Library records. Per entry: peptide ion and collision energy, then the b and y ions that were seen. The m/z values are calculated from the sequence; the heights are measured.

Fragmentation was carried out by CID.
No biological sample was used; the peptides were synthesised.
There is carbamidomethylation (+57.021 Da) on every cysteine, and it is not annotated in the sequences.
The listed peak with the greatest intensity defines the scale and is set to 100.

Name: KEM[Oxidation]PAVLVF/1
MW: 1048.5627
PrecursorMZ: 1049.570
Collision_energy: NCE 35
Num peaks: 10
405.180 5 b3
477.307 1 y4
502.233 1 b4
573.270 4 b5
645.397 12 y6
672.339 28 b6
785.423 31 b7
792.432 5 y7
884.491 100 b8
921.475 1 y8

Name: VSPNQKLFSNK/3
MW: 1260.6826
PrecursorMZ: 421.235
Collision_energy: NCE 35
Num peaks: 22
131.081 1 y2 2+
147.113 1 y1
187.108 18 b2
248.132 1 y4 2+
261.156 1 y2
284.160 1 b3
304.674 1 y5 2+
327.682 1 b6 2+
348.188 1 y3
384.224 2 b7 2+
432.751 1 y7 2+
457.758 1 b8 2+
489.772 1 y8 2+
495.256 3 y4
526.262 1 b5
538.298 100 y9 2+
558.296 1 b10 2+
581.814 12 y10 2+
608.340 1 y5
654.357 1 b6
736.435 1 y6
767.441 1 b7

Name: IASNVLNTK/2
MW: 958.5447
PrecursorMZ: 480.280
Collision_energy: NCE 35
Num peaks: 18
147.113 1 y1
185.128 24 b2
248.160 8 y2
272.160 3 b3
287.682 1 y5 2+
362.203 20 y3
386.203 3 b4
388.219 5 y7 2+
423.738 3 y8 2+
475.287 20 y4
485.272 1 b5
574.356 7 y5
598.356 7 b6
688.399 8 y6
712.399 3 b7
775.431 100 y7
813.446 1 b8
846.468 14 y8

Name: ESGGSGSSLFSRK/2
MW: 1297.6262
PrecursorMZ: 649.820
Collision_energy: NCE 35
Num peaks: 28
217.082 1 b2
274.103 1 b3
303.214 5 y2
331.125 1 b4
369.219 1 y6 2+
390.246 30 y3
412.735 2 y7 2+
418.157 2 b5
441.246 8 y8 2+
475.178 2 b6
484.762 12 y9 2+
513.272 15 y10 2+
537.314 46 y4
541.783 70 y11 2+
562.210 3 b7
576.768 14 b12 2+
585.299 100 y12 2+
737.430 36 y6
762.326 4 b9
824.462 20 y7
881.484 42 y8
909.395 3 b10
968.516 14 y9
996.427 2 b11
1025.537 5 y10
1082.559 9 y11
1152.528 13 b12
1169.591 1 y12

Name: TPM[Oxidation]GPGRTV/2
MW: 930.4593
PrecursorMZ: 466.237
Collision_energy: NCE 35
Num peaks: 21
199.108 9 b2
216.632 1 y4 2+
219.134 4 y2
265.158 13 y5 2+
293.669 1 y6 2+
346.143 4 b3
357.174 6 b7 2+
367.187 69 y7 2+
375.235 4 y3
403.165 12 b4
407.697 15 b8 2+
415.713 100 y8 2+
432.257 5 y4
500.217 1 b5
529.309 43 y5
557.239 1 b6
586.331 77 y6
713.340 4 b7
733.366 27 y7
814.388 1 b8
830.419 1 y8

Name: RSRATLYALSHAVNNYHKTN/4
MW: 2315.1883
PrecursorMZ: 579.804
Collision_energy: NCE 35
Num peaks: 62
167.092 1 y4 3+
200.624 1 b3 2+
229.142 1 b6 3+
234.108 3 y2
236.143 1 b4 2+
244.140 3 b2
250.135 1 y4 2+
283.496 2 b7 3+
286.667 1 b5 2+
297.475 2 y7 3+
307.175 2 b8 3+
330.498 2 y8 3+
343.209 2 b6 2+
344.870 5 b9 3+
354.177 1 y9 3+
362.203 12 y3
373.880 3 b10 3+
400.242 4 b3
419.567 100 b11 3+
424.741 4 b7 2+
445.709 6 y7 2+
460.259 11 b8 2+
471.279 4 b4
490.248 7 y13 3+
495.244 10 y8 2+
499.262 20 y4
514.283 45 b14 3+
516.801 21 b9 2+
530.762 22 y9 2+
552.297 74 b15 3+
560.317 70 b10 2+
599.292 6 y10 2+
606.652 17 b16 3+
615.980 7 y16 3+
628.847 30 b11 2+
639.659 5 y17 3+
652.338 39 b17 3+
662.326 23 y5
664.365 24 b12 2+
685.410 12 b6
691.692 7 y18 3+
695.036 24 b18 3+
699.350 10 y12 2+
713.899 10 b13 2+
720.703 22 y19 3+
770.921 10 b14 2+
776.369 14 y6
816.400 4 y14 2+
827.942 8 b15 2+
848.474 1 b7
890.411 23 y7
909.474 26 b16 2+
919.511 1 b8
923.466 1 y16 2+
978.003 2 b17 2+
989.480 12 y8
1032.595 1 b9
1060.517 4 y9
1080.551 1 y19 2+
1119.627 1 b10
1197.576 1 y10
1397.692 1 y12